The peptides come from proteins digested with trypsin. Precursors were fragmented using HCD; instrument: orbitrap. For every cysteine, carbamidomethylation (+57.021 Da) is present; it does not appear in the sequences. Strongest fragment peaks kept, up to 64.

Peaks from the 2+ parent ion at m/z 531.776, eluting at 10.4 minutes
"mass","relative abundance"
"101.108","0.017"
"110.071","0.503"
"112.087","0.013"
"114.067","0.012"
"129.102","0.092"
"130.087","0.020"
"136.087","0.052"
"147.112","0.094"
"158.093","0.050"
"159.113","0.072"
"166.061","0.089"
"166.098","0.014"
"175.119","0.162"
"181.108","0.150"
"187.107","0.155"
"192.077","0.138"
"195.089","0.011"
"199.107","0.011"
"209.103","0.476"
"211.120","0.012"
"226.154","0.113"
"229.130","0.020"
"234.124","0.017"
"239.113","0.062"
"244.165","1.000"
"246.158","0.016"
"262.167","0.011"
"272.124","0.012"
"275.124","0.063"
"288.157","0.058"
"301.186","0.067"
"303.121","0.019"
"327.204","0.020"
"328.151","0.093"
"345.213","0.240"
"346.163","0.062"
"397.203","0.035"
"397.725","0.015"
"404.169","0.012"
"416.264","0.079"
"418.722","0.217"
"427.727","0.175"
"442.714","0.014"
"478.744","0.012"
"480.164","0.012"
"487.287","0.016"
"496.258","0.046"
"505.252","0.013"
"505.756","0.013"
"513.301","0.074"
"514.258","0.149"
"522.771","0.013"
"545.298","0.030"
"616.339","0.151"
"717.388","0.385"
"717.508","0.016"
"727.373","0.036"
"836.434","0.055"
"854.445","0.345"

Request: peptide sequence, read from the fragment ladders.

The precursor at m/z 531.776, charge 2+, has a neutral mass of 1061.537 Da.

In the y series, reading runs from the C-terminus and begins at water plus a proton (19.018):
y1 175.119: +156.101 = R
y2 246.158: +71.039 = A
y4 416.264: +170.106 = a mass that would fit A + V, or G + L/I
y5 545.298: +129.034 = E
y6 616.339: +71.041 = A
y7 717.388: +101.049 = T
y8 854.445: +137.057 = H
Whole peptide (MH+) minus the last y ion: 208.10 = a mass that would fit A + H

b series, read from the N-terminus, starting from a proton (1.007):
b2 209.103: +208.096 = a mass that would fit A + H
b3 346.163: +137.060 = H

Sequence with mass gaps: <gap 208.096>HTAE<gap 170.106>AR.

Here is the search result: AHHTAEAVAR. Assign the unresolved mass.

208.096 = AH (calculated 208.096)
170.106 = AV (calculated 170.106)
Whole peptide: calculated 1061.537 Da, measured 1061.537.

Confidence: 0.99
Labelled peaks:
175.12	y1+
246.16	y2+
416.26	y4+
545.30	y5+
616.34	y6+
717.39	y7+
854.45	y8+
427.73	y8++
496.26	y9++
209.10	b2+
346.16	b3+
158.09	y1-NH3+
229.13	y2-NH3+
836.43	y8-H2O+
418.72	y8-H2O++
328.15	b3-H2O+
181.11	a2+
522.77	precursor-H2O++
211.12	HT-CO internal
239.11	HT internal
272.12	AEA internal
275.12	HH internal
110.07	imm. H
112.09	imm. R-NH3